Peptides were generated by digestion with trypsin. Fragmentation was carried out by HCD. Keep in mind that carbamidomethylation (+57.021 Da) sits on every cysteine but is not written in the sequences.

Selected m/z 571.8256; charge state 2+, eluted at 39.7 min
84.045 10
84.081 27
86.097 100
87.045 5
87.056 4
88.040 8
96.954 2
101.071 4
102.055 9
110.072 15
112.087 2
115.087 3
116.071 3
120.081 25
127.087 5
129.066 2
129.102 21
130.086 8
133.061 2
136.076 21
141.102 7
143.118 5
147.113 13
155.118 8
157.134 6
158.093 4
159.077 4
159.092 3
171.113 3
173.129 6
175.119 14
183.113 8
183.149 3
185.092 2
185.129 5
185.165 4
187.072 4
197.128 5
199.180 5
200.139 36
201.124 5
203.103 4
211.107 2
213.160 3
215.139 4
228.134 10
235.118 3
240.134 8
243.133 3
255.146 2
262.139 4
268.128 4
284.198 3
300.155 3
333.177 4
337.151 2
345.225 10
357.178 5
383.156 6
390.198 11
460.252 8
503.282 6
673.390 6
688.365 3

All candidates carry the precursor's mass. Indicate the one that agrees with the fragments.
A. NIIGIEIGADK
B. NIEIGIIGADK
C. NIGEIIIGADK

Answer: B
Matches among the b and y ions: 6 for A, 8 for B and 6 for C.

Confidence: 0.99
Labelled peaks:
  84.05 E-H2O immonium
  84.08 K-NH3 immonium
  86.10 L/I immonium
  87.06 a1
  88.04 D immonium
  102.06 E immonium
  129.10 y1-H2O
  130.09 y1-NH3
  147.11 y1
  200.14 a2
  211.11 b2-NH3
  228.13 b2
  262.14 y2
  284.20 internal IGI
  300.16 internal EIG
  333.18 y3
  357.18 b3
  390.20 y4
  503.28 y5
  673.39 y7